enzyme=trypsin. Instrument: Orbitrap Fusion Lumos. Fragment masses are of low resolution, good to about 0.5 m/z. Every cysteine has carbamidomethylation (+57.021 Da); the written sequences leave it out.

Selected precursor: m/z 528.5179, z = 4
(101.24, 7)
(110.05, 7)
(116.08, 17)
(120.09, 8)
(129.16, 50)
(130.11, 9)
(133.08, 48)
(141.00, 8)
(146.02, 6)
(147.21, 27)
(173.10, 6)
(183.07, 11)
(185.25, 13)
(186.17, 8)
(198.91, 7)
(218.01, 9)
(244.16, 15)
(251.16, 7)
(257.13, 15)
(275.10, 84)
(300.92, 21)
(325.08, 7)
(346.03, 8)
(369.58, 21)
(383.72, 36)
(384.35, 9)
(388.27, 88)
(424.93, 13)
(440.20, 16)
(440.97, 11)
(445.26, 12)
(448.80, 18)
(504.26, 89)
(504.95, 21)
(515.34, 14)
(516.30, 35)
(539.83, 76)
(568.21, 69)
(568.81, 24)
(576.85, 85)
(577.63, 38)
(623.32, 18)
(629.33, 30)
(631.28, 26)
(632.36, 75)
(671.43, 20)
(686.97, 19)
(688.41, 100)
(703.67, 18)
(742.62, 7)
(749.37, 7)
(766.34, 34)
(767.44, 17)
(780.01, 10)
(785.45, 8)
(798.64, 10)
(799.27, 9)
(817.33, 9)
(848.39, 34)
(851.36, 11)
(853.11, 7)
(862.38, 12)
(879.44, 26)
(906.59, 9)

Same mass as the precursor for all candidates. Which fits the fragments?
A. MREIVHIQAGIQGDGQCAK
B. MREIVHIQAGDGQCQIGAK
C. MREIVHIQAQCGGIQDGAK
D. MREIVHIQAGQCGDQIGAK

Choice D, MREIVHIQAGQCGDQIGAK.

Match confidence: 0.99
Fragment ions: 110.05 immonium H, 129.16 y1-H2O+, 147.21 y1+, 218.01 y2+, 257.13 y3-H2O+, 275.10 y3+, 383.72 b6++, 388.27 y4+, 424.93 y8++, 440.20 b7++, 504.26 b8++, 516.30 y5+, 539.83 b9++, 568.21 b10++, 623.32 b11-H2O++, 629.33 b5+, 631.28 y6+, 632.36 b11++, 688.41 y7+, 749.37 b6-NH3+, 766.34 b6+, 767.44 b6+ iso1, 798.64 b14++, 848.39 y8+, 862.38 b15++ or b7-NH3+, 879.44 b7+